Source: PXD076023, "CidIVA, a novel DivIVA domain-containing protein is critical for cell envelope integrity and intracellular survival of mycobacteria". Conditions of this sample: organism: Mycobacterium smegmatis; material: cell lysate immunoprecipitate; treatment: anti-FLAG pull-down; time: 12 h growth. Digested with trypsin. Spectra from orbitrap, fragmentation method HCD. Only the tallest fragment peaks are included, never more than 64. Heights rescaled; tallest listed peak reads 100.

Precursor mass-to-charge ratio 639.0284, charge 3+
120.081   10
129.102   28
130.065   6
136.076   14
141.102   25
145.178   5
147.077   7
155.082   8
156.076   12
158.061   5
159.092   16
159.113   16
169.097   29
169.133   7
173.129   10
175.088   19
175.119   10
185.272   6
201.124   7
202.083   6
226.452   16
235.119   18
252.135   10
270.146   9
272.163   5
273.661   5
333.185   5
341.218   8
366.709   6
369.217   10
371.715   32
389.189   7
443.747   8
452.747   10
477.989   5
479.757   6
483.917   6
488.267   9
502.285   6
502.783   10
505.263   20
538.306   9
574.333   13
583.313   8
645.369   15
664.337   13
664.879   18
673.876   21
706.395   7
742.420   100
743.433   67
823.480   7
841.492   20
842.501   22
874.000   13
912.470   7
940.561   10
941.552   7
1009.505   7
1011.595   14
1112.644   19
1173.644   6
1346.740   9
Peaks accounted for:
y1: 175.119
y3: 333.185
y6: 574.333
y7: 645.369
y8: 742.420
y8^2+: 371.715
y9: 841.492
y10: 940.561
y11: 1011.595
y12: 1112.644
y14: 1346.740
y14^2+: 673.876
y17^2+: 823.480
y18^2+: 874.000
b2: 169.097
b3: 270.146
b4: 369.217
b9^2+: 452.747
b10^2+: 488.267
y14-18^2+: 664.879
b3-18: 252.135
b9-18^2+: 443.747
a2: 141.102
a4: 341.218
int. TV-28: 173.129
int. TV: 201.124
int. PH: 235.119
int. TAV: 272.163
Rank 1: APTVSIPHTAVVPAAGLGTR
Conf.: 99%
Molecular formula: C85H143N25O25
Calculated mass: 1914.0687 Da
Intensity explained: 54%
Backbone bonds with an ion: 13 of 19
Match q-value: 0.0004
Neutral mass: 1914.063 Da
Order taken from the database: A1-P2, S5-I6, P7-H8, A15-L17, G18-T19